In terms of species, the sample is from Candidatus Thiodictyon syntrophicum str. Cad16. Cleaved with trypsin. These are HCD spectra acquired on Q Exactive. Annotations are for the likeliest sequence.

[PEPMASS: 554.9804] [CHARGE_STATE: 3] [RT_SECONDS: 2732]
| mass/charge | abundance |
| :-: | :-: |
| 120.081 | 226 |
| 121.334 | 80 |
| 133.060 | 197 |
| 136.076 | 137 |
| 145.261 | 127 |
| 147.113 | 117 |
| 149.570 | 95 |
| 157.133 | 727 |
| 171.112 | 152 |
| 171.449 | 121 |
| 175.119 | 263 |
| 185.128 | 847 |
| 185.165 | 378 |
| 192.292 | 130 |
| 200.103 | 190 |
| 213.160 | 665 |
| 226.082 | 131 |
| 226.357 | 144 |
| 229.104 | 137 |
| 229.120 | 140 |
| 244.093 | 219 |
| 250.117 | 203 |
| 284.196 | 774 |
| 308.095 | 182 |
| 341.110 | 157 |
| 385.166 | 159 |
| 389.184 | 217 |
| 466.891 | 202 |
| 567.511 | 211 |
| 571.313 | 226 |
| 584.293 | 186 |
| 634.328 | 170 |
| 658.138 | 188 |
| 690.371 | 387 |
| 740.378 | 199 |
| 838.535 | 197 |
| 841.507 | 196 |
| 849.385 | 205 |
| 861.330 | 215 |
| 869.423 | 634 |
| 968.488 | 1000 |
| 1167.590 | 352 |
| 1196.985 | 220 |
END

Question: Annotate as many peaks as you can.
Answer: 175.119: y1 | 740.378: y6 | 869.423: y7 | 968.488: y8 | 1167.590: y10 | 584.293: y10++ | 690.371: y12++ | 185.128: b2 | 284.196: b3 | 157.133: a2 | 171.112: int. AV | 185.165: int. VL-CO | 200.103: int. AQ | 213.160: int. VL | 229.120: int. VE

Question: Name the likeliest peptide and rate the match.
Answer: LAVLVAQVETQQAHR
ID confidence: very high, 99%
Close rivals: none found

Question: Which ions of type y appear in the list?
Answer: y1, y6, y7, y8, y10 and y12.

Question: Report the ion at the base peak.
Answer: The ion observed at m/z 968.488 is y8. It represents the last 8 residues (VETQQAHR), charge 1+.

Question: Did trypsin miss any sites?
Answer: Zero missed sites.

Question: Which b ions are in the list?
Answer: b2 and b3.